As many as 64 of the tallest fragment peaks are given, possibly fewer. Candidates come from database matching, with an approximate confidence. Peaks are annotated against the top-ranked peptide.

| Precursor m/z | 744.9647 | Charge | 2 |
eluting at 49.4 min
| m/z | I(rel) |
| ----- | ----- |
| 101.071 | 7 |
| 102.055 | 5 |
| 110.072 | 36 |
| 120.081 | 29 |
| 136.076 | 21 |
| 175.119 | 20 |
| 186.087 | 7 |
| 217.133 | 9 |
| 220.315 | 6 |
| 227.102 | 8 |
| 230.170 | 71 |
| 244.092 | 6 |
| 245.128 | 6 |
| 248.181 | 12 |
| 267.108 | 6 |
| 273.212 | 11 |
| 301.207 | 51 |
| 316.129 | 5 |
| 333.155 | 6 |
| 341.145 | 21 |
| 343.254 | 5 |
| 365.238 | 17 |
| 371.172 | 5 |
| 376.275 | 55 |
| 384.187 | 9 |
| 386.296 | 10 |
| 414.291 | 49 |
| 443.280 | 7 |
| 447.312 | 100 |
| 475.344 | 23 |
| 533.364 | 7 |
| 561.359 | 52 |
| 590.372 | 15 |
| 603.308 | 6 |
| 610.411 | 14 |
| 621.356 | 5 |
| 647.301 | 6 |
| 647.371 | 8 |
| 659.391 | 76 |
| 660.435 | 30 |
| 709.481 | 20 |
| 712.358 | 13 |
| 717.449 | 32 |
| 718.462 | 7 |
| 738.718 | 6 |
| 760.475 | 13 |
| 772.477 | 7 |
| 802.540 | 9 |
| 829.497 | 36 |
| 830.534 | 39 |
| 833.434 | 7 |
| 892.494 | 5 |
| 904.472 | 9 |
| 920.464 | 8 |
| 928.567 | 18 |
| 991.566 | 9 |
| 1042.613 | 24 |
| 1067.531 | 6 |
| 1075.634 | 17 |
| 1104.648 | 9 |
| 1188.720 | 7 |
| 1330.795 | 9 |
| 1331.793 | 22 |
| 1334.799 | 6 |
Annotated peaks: 447.312 y2, 659.391 y4, 230.170 cleaved tag, 376.275 y1, 561.359 b3, 301.207 b1, 414.291 b2, 830.534 b6, 829.497 y6, 717.449 b5, 120.081 imm. F, 1042.613 b8, 928.567 y7, 1075.634 y8, 273.212 a1, 386.296 a2, 802.540 a6, 1188.720 y9, 533.364 a3, 772.477 y5
Best match: [TMT6plex]-ALFVGLPDAK[TMT6plex], near certain
Modified residues: a TMT 6/10/11-plex tag on the N-terminus and a TMT 6/10/11-plex tag on K10
Precursor error: +2.1 ppm
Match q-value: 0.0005
Observed mass: 1487.915 Da

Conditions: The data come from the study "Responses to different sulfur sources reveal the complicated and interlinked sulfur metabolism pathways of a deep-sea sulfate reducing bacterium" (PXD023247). The origin of the sample is Oceanidesulfovibrio marinus. The sample: run type: fraction series; strain: CS1; material: cells. The sample was digested using trypsin. The fragmentation method was HCD, and the measurements were made on Q Exactive Plus.